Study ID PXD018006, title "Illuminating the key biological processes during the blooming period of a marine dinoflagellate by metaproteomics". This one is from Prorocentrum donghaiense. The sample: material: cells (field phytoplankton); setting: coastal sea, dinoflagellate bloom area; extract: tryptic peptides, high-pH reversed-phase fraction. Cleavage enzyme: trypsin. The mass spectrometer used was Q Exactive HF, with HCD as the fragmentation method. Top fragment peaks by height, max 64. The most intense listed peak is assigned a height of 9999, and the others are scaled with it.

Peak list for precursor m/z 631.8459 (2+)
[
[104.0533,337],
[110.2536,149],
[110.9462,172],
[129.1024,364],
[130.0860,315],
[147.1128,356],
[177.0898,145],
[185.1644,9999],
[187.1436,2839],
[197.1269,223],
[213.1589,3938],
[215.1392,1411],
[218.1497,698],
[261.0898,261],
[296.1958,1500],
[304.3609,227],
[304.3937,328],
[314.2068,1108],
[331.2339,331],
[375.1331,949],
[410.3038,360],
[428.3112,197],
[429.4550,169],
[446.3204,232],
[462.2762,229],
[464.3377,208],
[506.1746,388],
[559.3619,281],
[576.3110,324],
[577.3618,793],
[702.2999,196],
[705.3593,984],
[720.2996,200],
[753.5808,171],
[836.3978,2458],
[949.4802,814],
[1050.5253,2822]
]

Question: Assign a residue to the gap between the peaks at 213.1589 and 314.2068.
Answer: They sit 101.0479 apart, and that matches threonine (T) (residue mass 101.0477).

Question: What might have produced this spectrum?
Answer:
- VITLMENMLAK, probability 99%

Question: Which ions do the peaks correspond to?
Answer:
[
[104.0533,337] immonium M,
[110.2536,149] n/a,
[110.9462,172] n/a,
[129.1024,364] y1-H2O+,
[130.0860,315] y1-NH3+,
[147.1128,356] y1+,
[177.0898,145] n/a,
[185.1644,9999] a2+,
[187.1436,2839] internal IT-CO,
[197.1269,223] internal IT-H2O,
[213.1589,3938] b2+,
[215.1392,1411] internal IT,
[218.1497,698] y2+,
[261.0898,261] internal ME,
[296.1958,1500] b3-H2O+,
[304.3609,227] n/a,
[304.3937,328] n/a,
[314.2068,1108] b3+,
[331.2339,331] y3+,
[375.1331,949] internal MEN,
[410.3038,360] n/a,
[428.3112,197] n/a,
[429.4550,169] n/a,
[446.3204,232] n/a,
[462.2762,229] y4+,
[464.3377,208] n/a,
[506.1746,388] internal MENM,
[559.3619,281] n/a,
[576.3110,324] y5+,
[577.3618,793] n/a,
[702.2999,196] n/a,
[705.3593,984] y6+,
[720.2996,200] n/a,
[753.5808,171] n/a,
[836.3978,2458] y7+,
[949.4802,814] y8+,
[1050.5253,2822] y9+
]

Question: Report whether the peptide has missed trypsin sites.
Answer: None were missed.

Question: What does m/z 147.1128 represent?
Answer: At m/z 147.1128 the ion is y1+, which denotes the last residue (K), charge 1+.